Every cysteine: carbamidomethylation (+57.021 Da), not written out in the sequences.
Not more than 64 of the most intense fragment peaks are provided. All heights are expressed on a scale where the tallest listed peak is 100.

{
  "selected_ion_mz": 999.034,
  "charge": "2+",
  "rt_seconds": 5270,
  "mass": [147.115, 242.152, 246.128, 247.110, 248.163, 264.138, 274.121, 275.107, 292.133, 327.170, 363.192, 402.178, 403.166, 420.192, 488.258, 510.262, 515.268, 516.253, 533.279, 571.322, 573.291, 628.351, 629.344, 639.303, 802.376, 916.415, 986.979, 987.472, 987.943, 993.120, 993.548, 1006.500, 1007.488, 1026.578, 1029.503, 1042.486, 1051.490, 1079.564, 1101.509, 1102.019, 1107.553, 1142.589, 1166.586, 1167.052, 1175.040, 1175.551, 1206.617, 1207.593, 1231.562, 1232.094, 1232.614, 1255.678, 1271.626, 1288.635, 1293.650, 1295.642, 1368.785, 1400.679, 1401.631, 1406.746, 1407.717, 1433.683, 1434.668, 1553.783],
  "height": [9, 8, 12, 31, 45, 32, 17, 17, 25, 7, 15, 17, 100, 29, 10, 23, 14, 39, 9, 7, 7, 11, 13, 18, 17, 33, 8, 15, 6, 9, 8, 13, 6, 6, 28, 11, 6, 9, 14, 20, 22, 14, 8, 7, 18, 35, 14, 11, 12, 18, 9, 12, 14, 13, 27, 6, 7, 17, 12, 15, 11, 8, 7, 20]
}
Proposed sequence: VGTSVFLSVTGEQYGSPIR 0.90
Modifications: none | Calculated monoisotopic mass: 1996.0266 Da | Explained intensity: 12% | Backbone bonds with an ion: 6 of 18 | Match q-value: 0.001 | Measured neutral mass: 1996.053 Da | Stretches of unproven order: V1-V5, G11-R19
Assignments: 327.170 is b(4)-H2O; 1006.500 is y(9); 1107.553 is y(10); 1206.617 is y(11); 1288.635 is b(13)-NH3; 1293.650 is y(12); 1406.746 is y(13); 1553.783 is y(14)

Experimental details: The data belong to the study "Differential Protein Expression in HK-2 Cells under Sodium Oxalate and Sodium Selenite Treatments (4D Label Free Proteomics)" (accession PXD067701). This sample is of Homo sapiens origin. Sample details: strain: HK-2; material: cells; treatment: sodium oxalate. The digest was prepared with trypsin. Instrument: Q Exactive; fragmentation: HCD.